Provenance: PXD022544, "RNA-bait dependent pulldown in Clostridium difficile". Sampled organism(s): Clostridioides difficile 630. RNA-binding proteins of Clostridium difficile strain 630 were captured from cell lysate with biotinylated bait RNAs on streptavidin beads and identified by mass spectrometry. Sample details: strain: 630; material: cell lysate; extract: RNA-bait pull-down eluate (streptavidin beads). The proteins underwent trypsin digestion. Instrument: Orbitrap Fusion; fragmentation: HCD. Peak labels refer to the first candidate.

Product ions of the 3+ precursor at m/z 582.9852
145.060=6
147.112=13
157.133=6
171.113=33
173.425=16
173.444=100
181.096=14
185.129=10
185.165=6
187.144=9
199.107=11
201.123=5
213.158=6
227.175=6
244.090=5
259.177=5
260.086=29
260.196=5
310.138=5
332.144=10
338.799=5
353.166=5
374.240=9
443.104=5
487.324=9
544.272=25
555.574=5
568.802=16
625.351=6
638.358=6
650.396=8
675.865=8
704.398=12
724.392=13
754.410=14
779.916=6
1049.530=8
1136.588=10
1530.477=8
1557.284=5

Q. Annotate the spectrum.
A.
  147.112 y1
  260.196 y2
  374.240 y3
  487.324 y4
  650.396 y5
  1136.588 y9
  568.802 y9++
  625.351 y10++
  675.865 y11++
  724.392 y12++
  171.113 b2
  779.916 y13-H2O++

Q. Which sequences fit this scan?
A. GIEPTLNEDKYLNIK 0.90

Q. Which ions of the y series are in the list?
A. y1, y2, y3, y4, y5, y9, y10, y11 and y12.

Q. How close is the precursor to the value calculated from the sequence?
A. The error is +7.9 ppm relative to the theoretical m/z of 582.9806.

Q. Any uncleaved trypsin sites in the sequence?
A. Missed cleavages: 1; C-terminal to K10.